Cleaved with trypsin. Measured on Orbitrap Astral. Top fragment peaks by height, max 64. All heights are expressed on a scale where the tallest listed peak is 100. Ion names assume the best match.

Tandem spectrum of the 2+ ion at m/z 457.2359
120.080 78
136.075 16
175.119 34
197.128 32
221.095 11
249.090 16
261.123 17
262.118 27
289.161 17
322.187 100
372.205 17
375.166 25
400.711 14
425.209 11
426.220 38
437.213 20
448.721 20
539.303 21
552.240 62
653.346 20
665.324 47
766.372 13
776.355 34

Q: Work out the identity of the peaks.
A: 175.119 (y1) | 289.161 (y2) | 426.220 (y3) | 539.303 (y4) | 653.346 (y5) | 400.711 (y6(2+)) | 261.123 (b2) | 375.166 (b3) | 448.721 (p-NH3(2+)) | 262.118 (int FN) | 120.080 (Imm-F)

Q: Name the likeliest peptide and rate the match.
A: (ac)-AFNIHNR (prob. 0.99)

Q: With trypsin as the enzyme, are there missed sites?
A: Count: 0.

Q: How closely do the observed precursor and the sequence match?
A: Using the theoretical m/z of 457.2356, one obtains an error of +0.7 ppm.

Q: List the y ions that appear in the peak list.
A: y1, y2, y3, y4, y5 and y6.